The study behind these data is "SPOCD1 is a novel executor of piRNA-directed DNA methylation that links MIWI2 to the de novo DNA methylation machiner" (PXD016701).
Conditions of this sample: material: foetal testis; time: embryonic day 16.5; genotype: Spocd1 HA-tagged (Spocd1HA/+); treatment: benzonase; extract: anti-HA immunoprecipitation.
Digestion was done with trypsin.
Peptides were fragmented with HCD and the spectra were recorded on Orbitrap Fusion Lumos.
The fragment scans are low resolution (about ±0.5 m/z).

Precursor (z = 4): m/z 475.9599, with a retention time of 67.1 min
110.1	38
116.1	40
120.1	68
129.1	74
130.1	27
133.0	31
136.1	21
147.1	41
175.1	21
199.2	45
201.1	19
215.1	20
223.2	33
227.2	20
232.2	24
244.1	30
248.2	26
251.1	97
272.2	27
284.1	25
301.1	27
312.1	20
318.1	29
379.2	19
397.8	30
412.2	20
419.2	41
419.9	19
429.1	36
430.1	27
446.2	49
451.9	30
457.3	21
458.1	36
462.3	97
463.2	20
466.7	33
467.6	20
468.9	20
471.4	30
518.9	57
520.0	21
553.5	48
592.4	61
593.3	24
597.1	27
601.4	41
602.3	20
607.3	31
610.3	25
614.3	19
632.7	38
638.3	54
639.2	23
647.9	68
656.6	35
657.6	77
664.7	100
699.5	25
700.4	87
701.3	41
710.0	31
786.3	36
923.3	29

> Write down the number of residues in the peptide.
15 residues in total.

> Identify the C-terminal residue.
K, that is, lysine.

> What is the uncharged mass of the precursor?
1899.810 Da; that is (m/z − 1.00728) times 4.

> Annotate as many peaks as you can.
147.1  y1 +K
248.2  y2 +T
379.2  y3 +M
786.3  y6 +EYD
923.3  y7 +H
462.3  y7(2+)
518.9  y8(2+) +L
592.4  y9(2+) +F
301.1  b3 +KGD
429.1  b4 +Q
215.1  b4(2+)
129.1  y1-H2O
284.1  b3-NH3
412.2  b4-NH3
471.4  p-H2O(4+)
110.1  imm(H)
120.1  imm(F)
136.1  imm(Y)

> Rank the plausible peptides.
KGDQC[Carbamidomethyl]EFLHEYDMTK (prob. 0.99)

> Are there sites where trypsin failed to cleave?
1, after K1.

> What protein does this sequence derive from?
Cleavage and polyadenylation specificity factor subunit 4 (Cpsf4, Q8BQZ5), residues 78 to 92.